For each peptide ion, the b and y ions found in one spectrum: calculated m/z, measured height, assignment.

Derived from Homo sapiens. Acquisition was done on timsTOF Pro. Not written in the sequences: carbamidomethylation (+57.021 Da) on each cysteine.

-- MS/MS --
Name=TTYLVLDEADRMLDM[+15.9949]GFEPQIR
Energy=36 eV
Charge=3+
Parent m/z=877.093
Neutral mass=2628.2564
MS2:
366.166(43.5) b3
479.250(32.1) b4
513.314(35.9) y4
554.758(47.4) y9²⁺
578.318(57.4) b5
611.300(67.5) y10²⁺
639.322(48.8) b11²⁺
642.357(52.6) y5
676.820(35.4) y11²⁺
691.403(42.1) b6
754.871(60.7) y12²⁺
761.385(21.1) b13²⁺
789.425(35.4) y6
806.429(16.3) b7
818.898(38.3) b14²⁺
846.447(28.7) y7
892.416(18.7) b15²⁺
912.424(100.0) y15²⁺
935.472(18.2) b8
969.938(38.7) y16²⁺
994.461(45.5) b17²⁺
1026.480(63.6) y17²⁺
1058.982(23.9) b18²⁺
1076.014(32.1) y18²⁺
1108.509(36.8) y9
1132.556(49.3) y19²⁺
1214.088(46.4) y20²⁺
1277.637(27.8) b11

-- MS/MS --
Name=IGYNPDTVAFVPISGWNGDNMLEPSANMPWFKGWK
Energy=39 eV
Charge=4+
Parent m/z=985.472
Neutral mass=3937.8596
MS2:
448.219(88.4) b4
724.861(58.5) y12²⁺
789.382(53.7) y13²⁺
860.415(100.0) b8
931.452(48.2) b9
948.509(70.8) y7
1025.979(55.5) y17²⁺
1054.490(31.1) y18²⁺
1078.520(40.2) b10
1079.550(6.1) y8
1111.511(17.7) y19²⁺
1177.589(32.3) b11
1204.551(43.3) y20²⁺
1276.578(35.4) y22²⁺
1381.646(48.8) y24²⁺
1504.715(32.9) y26²⁺

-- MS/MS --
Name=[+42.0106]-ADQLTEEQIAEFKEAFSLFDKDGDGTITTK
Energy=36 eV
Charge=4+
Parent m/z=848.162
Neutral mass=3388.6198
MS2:
357.140(52.7) b3
462.292(35.1) y4
470.225(27.7) b4
518.269(71.6) y10²⁺
571.272(43.9) b5
620.361(66.2) y6
700.315(64.2) b6
773.375(100.0) b13²⁺
822.909(54.1) y15²⁺
1070.500(62.2) b9
1125.052(28.4) y20²⁺
1141.537(43.9) b10
1150.559(27.0) y11
1160.571(65.5) y21²⁺
1281.142(68.3) y23²⁺
1545.743(6.1) b13

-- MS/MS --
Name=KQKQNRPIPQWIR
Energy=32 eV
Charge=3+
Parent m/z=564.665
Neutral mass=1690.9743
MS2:
392.233(100.0) b6²⁺
590.341(54.8) y9²⁺
654.370(40.3) y10²⁺
699.394(78.2) y5
718.418(100.0) y11²⁺
782.447(69.3) y12²⁺
783.458(58.9) b6
909.531(37.1) y7
1090.648(8.1) b9

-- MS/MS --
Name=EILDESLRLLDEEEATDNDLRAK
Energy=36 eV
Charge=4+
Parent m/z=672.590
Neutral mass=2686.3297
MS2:
358.706(78.9) y6²⁺
466.743(76.6) y8²⁺
487.335(57.8) y4
600.288(61.7) b5
716.405(56.2) y6
753.339(50.0) y13²⁺
778.396(100.0) b13²⁺
831.432(40.6) y7
932.480(46.9) y8
1003.517(37.5) y9
1044.532(54.7) y18²⁺
1069.589(26.6) b9
1297.700(81.2) b11
1505.671(49.2) y13

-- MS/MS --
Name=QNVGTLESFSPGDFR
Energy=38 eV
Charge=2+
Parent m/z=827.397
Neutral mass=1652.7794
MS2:
243.109(93.8) b2
342.177(92.7) b3
399.199(28.1) b4
437.214(49.0) y3
591.289(100.0) y5
678.321(79.2) y6
742.373(67.7) b7
825.389(90.6) y7
829.405(99.0) b8
912.421(51.0) y8
1041.464(63.5) y9
1063.505(33.3) b10
1154.548(78.1) y10
1255.595(12.5) y11

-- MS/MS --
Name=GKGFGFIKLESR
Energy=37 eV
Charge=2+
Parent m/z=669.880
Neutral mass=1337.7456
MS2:
262.151(100.0) y2
391.194(86.7) y3
594.303(45.8) b6
632.373(78.3) y5
707.388(61.7) b7
745.457(94.2) y6
892.525(31.7) y7
949.547(45.0) y8
1096.615(40.0) y9
1153.636(32.5) y10

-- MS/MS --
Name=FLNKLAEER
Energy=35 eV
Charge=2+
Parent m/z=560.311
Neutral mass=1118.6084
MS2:
433.204(47.8) y3
504.241(33.3) y4
617.325(38.9) y5
687.419(28.9) b6
859.463(100.0) y7
972.547(56.7) y8

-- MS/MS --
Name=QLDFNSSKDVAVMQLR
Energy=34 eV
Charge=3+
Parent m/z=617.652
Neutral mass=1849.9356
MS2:
416.262(45.8) y3
504.245(27.4) b4
547.302(34.5) y4
617.335(69.0) y11²⁺
646.370(41.1) y5
674.356(86.9) y12²⁺
717.408(65.5) y6
747.890(29.2) y13²⁺
805.404(46.4) y14²⁺
816.476(50.6) y7
861.946(100.0) y15²⁺
931.503(36.9) y8
1146.630(36.3) y10
1205.580(43.5) b11

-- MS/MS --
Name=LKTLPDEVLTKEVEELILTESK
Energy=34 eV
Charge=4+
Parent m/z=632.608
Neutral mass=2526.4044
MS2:
182.097(5.1) y3²⁺
234.145(58.5) y2
343.234(51.7) b3
363.187(51.1) y3
456.318(31.2) b4
464.235(45.5) y4
553.371(47.7) b5
577.319(100.0) y5
668.398(49.4) b6
684.393(50.6) b12²⁺
690.403(44.9) y6
759.917(41.5) y13²⁺
797.440(44.9) b7
798.448(18.8) b14²⁺
803.487(25.6) y7
816.459(53.4) y14²⁺
862.969(37.5) b15²⁺
896.509(40.3) b8
919.511(94.9) b16²⁺
1009.593(18.8) b9
1061.573(31.8) y9
1110.641(34.1) b10
1160.641(21.6) y10

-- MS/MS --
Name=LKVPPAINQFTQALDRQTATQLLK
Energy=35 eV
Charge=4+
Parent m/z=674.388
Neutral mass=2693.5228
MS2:
260.197(67.7) y2
341.255(75.0) b3
438.307(58.1) b4
501.340(67.7) y4
606.397(58.9) b6
643.875(93.6) y11²⁺
679.394(100.0) y12²⁺
719.481(95.9) b7
743.423(39.5) y13²⁺
774.472(50.0) y7
793.947(78.2) y14²⁺
833.524(36.3) b8
867.481(50.8) y15²⁺
931.510(54.8) y16²⁺
961.583(7.3) b9
988.532(80.7) y17²⁺
1045.074(33.9) y18²⁺
1058.632(37.1) y9
1097.603(8.9) b20²⁺
1129.119(50.8) y20²⁺

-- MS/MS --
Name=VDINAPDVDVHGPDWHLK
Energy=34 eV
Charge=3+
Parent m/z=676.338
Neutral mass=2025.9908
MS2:
397.256(60.9) y3
495.251(80.5) y8²⁺
513.267(100.0) b5
665.325(70.3) b13²⁺
709.347(76.6) y12²⁺
757.873(95.3) y13²⁺
793.392(53.9) y14²⁺
795.415(66.4) y6
850.413(67.2) y15²⁺
852.436(39.8) y7
906.955(78.9) y16²⁺
964.469(81.2) y17²⁺
1088.564(21.9) y9
1417.686(25.0) y12
1514.739(46.9) y13

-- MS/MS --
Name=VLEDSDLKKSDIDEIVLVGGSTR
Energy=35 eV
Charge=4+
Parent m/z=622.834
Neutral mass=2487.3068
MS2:
420.220(31.7) y4
457.229(21.0) b4
477.242(100.0) y5
576.310(62.2) y6
615.814(24.4) b11²⁺
659.288(21.3) b6
672.356(39.3) b12²⁺
689.394(51.8) y7
729.870(32.0) b13²⁺
772.372(18.6) b7
788.462(17.1) y8
794.391(23.5) b14²⁺
850.933(29.0) b15²⁺
900.467(42.1) b8
1016.550(6.4) y19²⁺
1028.562(11.9) b9
1063.565(19.8) b20²⁺